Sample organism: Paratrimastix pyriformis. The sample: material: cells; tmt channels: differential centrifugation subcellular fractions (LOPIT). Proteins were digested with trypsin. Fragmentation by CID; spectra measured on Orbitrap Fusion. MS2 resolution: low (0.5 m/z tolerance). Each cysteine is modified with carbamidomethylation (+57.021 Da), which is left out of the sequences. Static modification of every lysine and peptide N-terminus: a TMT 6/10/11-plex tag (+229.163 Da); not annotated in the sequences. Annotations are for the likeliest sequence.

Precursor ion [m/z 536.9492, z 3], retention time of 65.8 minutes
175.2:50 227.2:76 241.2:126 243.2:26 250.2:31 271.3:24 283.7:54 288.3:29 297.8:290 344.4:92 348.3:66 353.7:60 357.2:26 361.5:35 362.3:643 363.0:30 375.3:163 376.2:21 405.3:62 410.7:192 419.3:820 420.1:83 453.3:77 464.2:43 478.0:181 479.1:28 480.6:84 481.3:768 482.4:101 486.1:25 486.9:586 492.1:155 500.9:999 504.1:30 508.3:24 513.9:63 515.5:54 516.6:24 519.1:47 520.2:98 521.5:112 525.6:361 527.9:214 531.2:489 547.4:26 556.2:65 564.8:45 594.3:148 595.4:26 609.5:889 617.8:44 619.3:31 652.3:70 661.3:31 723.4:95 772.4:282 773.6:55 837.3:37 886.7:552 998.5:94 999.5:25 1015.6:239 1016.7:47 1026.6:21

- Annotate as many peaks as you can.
  175.2: y1, 241.2: b2^2+, 271.3: y2-NH3, 288.3: y2, 297.8: b3^2+, 344.4: b1, 357.2: y3-H2O, 362.3: b4^2+, 375.3: y3, 376.2: y3 isotope, 410.7: b5-H2O^2+ or b5-NH3^2+, 419.3: b5^2+, 453.3: a2, 481.3: b2, 482.4: b2 isotope, 492.1: b6-H2O^2+, 500.9: b6^2+, 508.3: y8^2+, 520.2: y4-H2O, 531.2: parent-H2O^3+, 564.8: y9^2+, 594.3: b3, 595.4: b3 isotope, 609.5: y5, 617.8: b8^2+, 661.3: b9^2+, 723.4: b4, 772.4: y6, 886.7: y7, 998.5: y8-NH3, 999.5: y8-NH3 isotope, 1015.6: y8, 1016.7: y8 isotope

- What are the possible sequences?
  NHLENYAYSIR
Assignment confidence: 99%
Other contenders: none

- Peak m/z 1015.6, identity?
  For m/z 1015.6, the assignment is y8: the last 8 residues (ENYAYSIR), charge 1+.

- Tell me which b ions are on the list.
  b1, b2, b3, b4, b5, b6, b8 and b9.

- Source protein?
  Heat shock cognate 70 kDa protein (PAPYR_3570, A0ABQ8ULX2), residues 544 to 554.

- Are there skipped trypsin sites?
  None present.